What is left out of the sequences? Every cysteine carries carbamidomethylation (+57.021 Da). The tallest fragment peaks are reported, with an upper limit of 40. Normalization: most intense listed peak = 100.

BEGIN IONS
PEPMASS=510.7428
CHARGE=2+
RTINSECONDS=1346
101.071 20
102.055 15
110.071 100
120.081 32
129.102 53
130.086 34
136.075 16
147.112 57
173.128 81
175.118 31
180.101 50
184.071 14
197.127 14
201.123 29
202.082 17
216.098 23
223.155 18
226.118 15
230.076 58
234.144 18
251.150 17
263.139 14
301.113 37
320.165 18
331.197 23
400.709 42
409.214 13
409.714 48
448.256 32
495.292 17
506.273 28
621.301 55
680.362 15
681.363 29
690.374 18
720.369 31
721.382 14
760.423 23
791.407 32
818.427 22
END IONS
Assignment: NDAVDSMLR, probability 99%
PTMs: none
Chemical formula: C40H69N13O16S
Calculated mass: 1019.4706 Da
Error: +0.4 ppm
Bonds covered: 5 of 8
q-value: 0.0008
Neutral mass: 1019.471 Da
Fragment ions: 175.118 y1+, 202.082 a2+, 230.076 b2+, 301.113 b3+, 506.273 y4+, 621.301 y5+, 720.369 y6+, 791.407 y7+

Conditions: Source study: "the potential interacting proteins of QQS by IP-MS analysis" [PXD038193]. Biological source: Arabidopsis thaliana. Anthers at flower stages 12-15 were collected; proteins were immunoprecipitated via the FLAG or GFP tag and analysed by LC-MS/MS on an LTQ instrument. Sample details: material: anthers; time: flower stage 12-15; genotype: wild type; extract: anti-FLAG immunoprecipitation. For digestion, trypsin was used. MS2 spectra: HCD, acquired on LTQ.